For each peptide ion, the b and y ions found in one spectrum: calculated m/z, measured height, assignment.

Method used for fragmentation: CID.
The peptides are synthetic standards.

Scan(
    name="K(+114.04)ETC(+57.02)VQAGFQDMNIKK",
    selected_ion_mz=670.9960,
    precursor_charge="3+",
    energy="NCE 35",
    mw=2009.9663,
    mass_to_charge=np.array([275.2078,317.1913,366.6709,372.1878,374.7047,388.2918,430.7002,438.7340,466.2187,473.2354,494.7295,502.3347,512.2682,540.7789,568.2637,576.2975,632.2930,633.2661,640.3268,689.8065,732.3345,748.4022,755.3267,769.8763,812.3481,820.4001,860.3931,868.8902,876.4608,884.9214,931.4302,932.9377,988.4517,1023.5292,1080.5507,1135.5200,1151.5878,1263.5786,1279.6464,1378.6056]),
    abundance=np.array([50,40,40,120,20,40,50,40,40,50,60,70,80,180,60,140,40,999,160,140,150,220,20,140,70,989,190,60,280,160,90,40,100,80,180,40,110,10,10,10]),
    annotation=["y2","y5(2+)","b5(2+)","b2","y6(2+)","y3","b6(2+)","y7(2+)","b7(2+)","b3","b8(2+)","y4","y8(2+)","y9(2+)","b9(2+)","y10(2+)","b10(2+)","b4","y11(2+)","b11(2+)","b5","y6","b12(2+)","y13(2+)","b13(2+)","y14(2+)","b6","b14(2+)","y7","y15(2+)","b7","b15(2+)","b8","y8","y9","b9","y10","b10","y11","b11"]
)

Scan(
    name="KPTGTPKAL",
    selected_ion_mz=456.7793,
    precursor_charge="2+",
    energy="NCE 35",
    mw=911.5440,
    mass_to_charge=np.array([132.1019,203.1390,226.1550,243.1396,265.1708,291.6659,327.2027,331.2340,344.2054,355.7134,384.2242,391.2320,392.7318,428.2867,485.2718,529.3344,582.3246,586.3559,687.4036,710.4196,781.4567,784.4564]),
    abundance=np.array([32,398,634,21,43,32,129,32,54,172,183,999,902,344,322,43,118,172,462,849,21,881]),
    annotation=["y1","y2","b2","b5(2+)","y5(2+)","b6(2+)","b3","y3","y7(2+)","b7(2+)","b4","b8(2+)","y8(2+)","y4","b5","y5","b6","y6","y7","b7","b8","y8"]
)

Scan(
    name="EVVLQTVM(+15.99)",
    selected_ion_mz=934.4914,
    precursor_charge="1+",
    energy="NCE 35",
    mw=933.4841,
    mass_to_charge=np.array([265.1216,328.1867,366.1693,441.2708,494.2279,569.3293,607.3120,670.3770,706.3804,769.4454,805.4488]),
    abundance=np.array([25,152,152,190,405,544,645,759,253,999,13]),
    annotation=["y2","b3","y3","b4","y4","b5","y5","b6","y6","b7","y7"]
)

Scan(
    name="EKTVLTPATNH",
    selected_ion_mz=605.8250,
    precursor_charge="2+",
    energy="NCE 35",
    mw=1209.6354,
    mass_to_charge=np.array([258.1448,359.1925,371.1674,458.2609,539.2573,541.3036,571.3450,640.3049,672.3926,753.3890,852.4574,953.5051,1055.5731]),
    abundance=np.array([154,77,77,154,999,230,230,768,230,538,230,538,230]),
    annotation=["b2","b3","y3","b4","y5","y10(2+)","b5","y6","b6","y7","y8","y9","b10"]
)

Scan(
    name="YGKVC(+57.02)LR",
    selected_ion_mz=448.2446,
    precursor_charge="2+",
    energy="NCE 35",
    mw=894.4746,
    mass_to_charge=np.array([175.1190,221.0921,274.1547,288.2030,304.6467,338.2021,349.1870,366.7129,547.3021,608.2861,675.3970,721.3702,732.4185]),
    abundance=np.array([90,40,30,40,30,599,120,519,999,20,120,40,150]),
    annotation=["y1","b2","y4(2+)","y2","b5(2+)","y5(2+)","b3","y6(2+)","y4","b5","y5","b6","y6"]
)

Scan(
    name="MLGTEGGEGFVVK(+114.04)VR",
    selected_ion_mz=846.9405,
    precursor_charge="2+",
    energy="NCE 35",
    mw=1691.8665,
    mass_to_charge=np.array([245.1318,274.1874,302.1533,403.2010,459.7796,516.3253,524.3009,532.2435,552.8116,581.3224,589.2650,615.3937,646.2865,696.3675,714.4621,724.8782,759.8847,775.3291,781.4203,832.3505,861.5305,918.5519,979.4189,1047.5946,1078.4874,1104.6160,1161.6375,1177.5558,1290.6801,1391.7278,1419.6937,1448.7493,1518.7621]),
    abundance=np.array([20,120,30,50,30,999,20,80,40,50,40,799,100,160,609,829,40,160,270,70,240,899,100,210,160,320,869,180,270,30,160,80,140]),
    annotation=["b2","y2","b3","b4","y7(2+)","y3","y8(2+)","b5","y9(2+)","y10(2+)","b6","y4","b7","y12(2+)","y5","y13(2+)","b14(2+)","b8","y14(2+)","b9","y6","y7","b10","y8","b11","y9","y10","b12","y11","y12","b13","y13","b14"]
)

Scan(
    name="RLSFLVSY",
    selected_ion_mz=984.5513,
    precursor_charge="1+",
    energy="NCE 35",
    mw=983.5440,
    mass_to_charge=np.array([357.2245,368.1816,481.2657,504.2929,617.3770,628.3341,715.3661,716.4454,803.4774,828.4502]),
    abundance=np.array([50,20,20,120,270,20,40,500,999,10]),
    annotation=["b3","y3","y4","b4","b5","y5","y6","b6","b7","y7"]
)